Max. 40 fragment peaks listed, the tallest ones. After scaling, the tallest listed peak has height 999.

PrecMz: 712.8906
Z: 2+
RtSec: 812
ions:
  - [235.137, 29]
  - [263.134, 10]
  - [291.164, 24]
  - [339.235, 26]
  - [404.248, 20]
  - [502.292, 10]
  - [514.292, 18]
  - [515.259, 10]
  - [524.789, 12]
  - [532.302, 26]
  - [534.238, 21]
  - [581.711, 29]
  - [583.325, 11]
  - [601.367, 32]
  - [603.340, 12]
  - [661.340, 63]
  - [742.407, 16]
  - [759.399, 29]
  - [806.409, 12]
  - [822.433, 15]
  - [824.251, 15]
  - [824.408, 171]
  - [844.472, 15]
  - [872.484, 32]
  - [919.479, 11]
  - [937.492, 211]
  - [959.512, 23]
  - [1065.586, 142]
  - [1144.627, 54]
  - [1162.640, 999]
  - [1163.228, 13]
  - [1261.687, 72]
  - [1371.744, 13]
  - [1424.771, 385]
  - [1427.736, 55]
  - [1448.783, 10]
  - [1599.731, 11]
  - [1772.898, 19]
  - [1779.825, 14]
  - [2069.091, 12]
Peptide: YVPKLYEQLSGK
ID confidence: near certain, 99%
Mods: none; Elemental formula: C67H105N15O19; Error: -3.1 ppm; Share of listed intensity explained: 83%; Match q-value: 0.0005; Organism: Mus musculus; Neutral mass: 1423.767 Da
Peaks accounted for: 291.16 -> y3, 404.25 -> y4, 532.30 -> y5, 661.34 -> y6, 824.41 -> y7, 937.49 -> y8, 1065.59 -> y9, 1162.64 -> y10, 263.13 -> b2, 601.37 -> b5, 514.29 -> y5-H2O, 919.48 -> y8-H2O, 524.79 -> y9-NH3(2+), 1144.63 -> y10-H2O, 1424.77 -> p, 339.24 -> internal PKL, 759.40 -> internal PKLYEQ

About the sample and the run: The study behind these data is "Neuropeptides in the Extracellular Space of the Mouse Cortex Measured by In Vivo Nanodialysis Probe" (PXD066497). Sample species: Mus musculus. Neuropeptides in the extracellular space of mouse primary somatosensory cortex were sampled in vivo with a membrane-free silicon nanodialysis probe and analysed by LC-MS (DDA-PASEF discovery, PRM-PASEF targeted). Somatosensory cortex tissue extracts were analysed by DDA to build a spectral library and to compare peptides with local mRNA expression. Protease treatment was omitted before the peptides were measured. Mass spectrometer: timsTOF Pro.